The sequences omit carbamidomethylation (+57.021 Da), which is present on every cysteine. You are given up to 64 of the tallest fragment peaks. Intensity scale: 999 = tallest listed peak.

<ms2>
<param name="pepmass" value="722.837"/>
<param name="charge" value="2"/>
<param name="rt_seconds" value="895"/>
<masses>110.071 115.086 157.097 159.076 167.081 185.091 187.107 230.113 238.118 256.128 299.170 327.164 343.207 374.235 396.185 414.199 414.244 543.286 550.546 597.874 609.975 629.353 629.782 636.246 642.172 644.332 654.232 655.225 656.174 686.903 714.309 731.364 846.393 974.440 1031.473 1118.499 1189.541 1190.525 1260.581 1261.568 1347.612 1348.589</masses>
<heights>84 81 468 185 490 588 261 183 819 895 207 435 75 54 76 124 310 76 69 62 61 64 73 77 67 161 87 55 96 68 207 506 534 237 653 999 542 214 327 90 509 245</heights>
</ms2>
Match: PSAASGQDSTEARPA
Estimated confidence: 99%
Chemical formula: C57H93N19O25 | Matched intensity: 87% | Backbone bonds with an ion: 13 of 14 | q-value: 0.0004 | Neutral mass: 1443.659 Da | Specificity: one end was not made by the enzyme
Peak assignments: 157.097 = a_2; 159.076 = internal-SA; 167.081 = b_2-H2O; 185.091 = b_2; 187.107 = y_2; 230.113 = internal-SAA; 238.118 = b_3-H2O; 256.128 = b_3; 299.170 = a_4; 327.164 = b_4; 343.207 = y_3; 396.185 = b_5-H2O; 414.199 = b_5; 414.244 = y_4; 543.286 = y_5; 629.782 = b_13++; 644.332 = y_6; 714.309 = b_8; 731.364 = y_7; 846.393 = y_8; 974.440 = y_9; 1031.473 = y_10; 1118.499 = y_11; 1189.541 = y_12; 1260.581 = y_13; 1347.612 = y_14

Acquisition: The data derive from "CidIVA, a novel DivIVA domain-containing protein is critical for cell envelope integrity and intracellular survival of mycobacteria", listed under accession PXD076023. Recorded for this sample: organism: Mycobacterium smegmatis; material: cell lysate immunoprecipitate; treatment: anti-FLAG pull-down; time: 12 h growth. Cleaved with trypsin. Fragmentation was carried out by HCD, with orbitrap as the instrument.